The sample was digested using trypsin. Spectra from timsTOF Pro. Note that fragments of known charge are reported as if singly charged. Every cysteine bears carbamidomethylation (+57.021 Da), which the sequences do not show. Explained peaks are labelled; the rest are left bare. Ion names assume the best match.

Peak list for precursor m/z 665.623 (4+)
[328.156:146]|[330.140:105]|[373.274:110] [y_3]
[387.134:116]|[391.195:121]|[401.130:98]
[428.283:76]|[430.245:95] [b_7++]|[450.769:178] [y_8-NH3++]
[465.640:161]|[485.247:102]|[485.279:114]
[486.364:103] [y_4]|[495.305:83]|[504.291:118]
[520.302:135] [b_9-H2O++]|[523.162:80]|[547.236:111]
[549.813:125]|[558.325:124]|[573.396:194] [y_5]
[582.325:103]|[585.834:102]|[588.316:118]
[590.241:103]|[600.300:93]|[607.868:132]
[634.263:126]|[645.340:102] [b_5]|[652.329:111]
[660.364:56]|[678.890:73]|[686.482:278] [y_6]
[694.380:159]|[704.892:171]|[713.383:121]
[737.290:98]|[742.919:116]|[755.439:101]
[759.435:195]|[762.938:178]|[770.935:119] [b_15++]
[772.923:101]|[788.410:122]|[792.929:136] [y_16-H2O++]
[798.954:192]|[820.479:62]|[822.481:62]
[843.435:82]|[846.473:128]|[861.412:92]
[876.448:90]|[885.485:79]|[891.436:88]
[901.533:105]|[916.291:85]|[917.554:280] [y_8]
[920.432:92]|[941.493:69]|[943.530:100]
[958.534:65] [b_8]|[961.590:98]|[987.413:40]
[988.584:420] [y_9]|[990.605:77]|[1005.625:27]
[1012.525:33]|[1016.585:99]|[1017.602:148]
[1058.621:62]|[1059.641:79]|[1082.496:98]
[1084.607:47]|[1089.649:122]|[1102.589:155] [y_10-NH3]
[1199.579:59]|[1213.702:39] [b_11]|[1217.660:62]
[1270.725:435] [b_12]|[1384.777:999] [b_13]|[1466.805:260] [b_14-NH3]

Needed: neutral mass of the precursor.
It comes to 2658.463 Da, via (m/z − 1.00728) × 4.

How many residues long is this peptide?
25 residues.

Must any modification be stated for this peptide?
No reportable modification.

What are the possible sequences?
LSRCKITVVGVGNVGMACAISILLK
How sure: 99%

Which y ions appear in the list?
y3, y4, y5, y6, y8 and y9.